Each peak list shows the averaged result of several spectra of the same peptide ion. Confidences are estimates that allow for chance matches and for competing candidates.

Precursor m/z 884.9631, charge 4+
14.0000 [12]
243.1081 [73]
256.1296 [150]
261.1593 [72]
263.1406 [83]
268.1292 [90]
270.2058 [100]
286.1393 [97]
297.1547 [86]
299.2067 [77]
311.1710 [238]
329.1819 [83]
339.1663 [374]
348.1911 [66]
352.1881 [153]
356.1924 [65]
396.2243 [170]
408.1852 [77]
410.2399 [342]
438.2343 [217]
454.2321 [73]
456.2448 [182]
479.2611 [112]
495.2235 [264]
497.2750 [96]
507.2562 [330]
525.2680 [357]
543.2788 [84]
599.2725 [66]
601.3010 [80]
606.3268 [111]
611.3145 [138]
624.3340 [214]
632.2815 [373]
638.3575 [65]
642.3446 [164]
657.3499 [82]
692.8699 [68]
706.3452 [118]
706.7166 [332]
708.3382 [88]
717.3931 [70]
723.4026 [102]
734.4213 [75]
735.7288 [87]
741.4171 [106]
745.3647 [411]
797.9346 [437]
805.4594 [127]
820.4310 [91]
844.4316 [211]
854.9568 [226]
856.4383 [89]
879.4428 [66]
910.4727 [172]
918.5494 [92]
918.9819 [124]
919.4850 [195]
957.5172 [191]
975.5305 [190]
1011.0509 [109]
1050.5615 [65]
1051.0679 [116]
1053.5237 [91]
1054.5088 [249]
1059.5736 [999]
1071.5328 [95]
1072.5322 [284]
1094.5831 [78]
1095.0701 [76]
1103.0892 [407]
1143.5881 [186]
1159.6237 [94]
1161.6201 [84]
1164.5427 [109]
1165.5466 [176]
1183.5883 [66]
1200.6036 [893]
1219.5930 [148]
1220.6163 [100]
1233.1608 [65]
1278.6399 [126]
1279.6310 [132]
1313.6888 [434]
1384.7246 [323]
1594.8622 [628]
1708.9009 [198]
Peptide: EVGAVSVVDN[+0.9840]TFLSPALQNPLALGADLVLHSC[+57.0215]TK
Probability correct: 99%
Modifications: deamidation on N10 and carbamidomethylation on C32
Share of listed intensity explained: 77%
Protein's organism: Escherichia coli
Peak labels: 408.1852 = y3; 495.2235 = y4; 632.2815 = y5; 745.3647 = y6; 844.4316 = y7; 957.5172 = y8; 479.2611 = y8^2; 1143.5881 = y10; 1200.6036 = y11; 1313.6888 = y12; 657.3499 = y12^2; 1384.7246 = y13; 692.8699 = y13^2; 1594.8622 = y15; 797.9346 = y15^2; 1708.9009 = y16; 854.9568 = y16^2; 918.9819 = y17^2; 975.5305 = y18^2; 1011.0509 = y19^2; 1059.5736 = y20^2; 706.7166 = y20^3; 1103.0892 = y21^2; 735.7288 = y21^3; 1159.6237 = y22^2; 1233.1608 = y23^2; 286.1393 = b3; 456.2448 = b5; 543.2788 = b6; 642.3446 = b7; 741.4171 = b8; 856.4383 = b9; 1219.5930 = b12; 1183.5883 = y11-NH3; 910.4727 = y17-NH3^2; 1050.5615 = y20-H2O^2; 1051.0679 = y20-NH3^2; 1094.5831 = y21-NH3^2; 268.1292 = b3-H2O; 339.1663 = b4-H2O; 438.2343 = b5-H2O; 525.2680 = b6-H2O; 624.3340 = b7-H2O; 723.4026 = b8-H2O; 1054.5088 = b11-H2O; 243.1081 = internal QN; 256.1296 = internal SPA; 261.1593 = internal FL; 348.1911 = internal FLS; 356.1924 = internal LQN; 396.2243 = internal NPLA; 410.2399 = internal PALQ; 919.4850 = y17^2+i; 1095.0701 = y21-NH3^2+i; 1220.6163 = b12+i

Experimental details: Species of origin: Escherichia coli. Fragmented using HCD.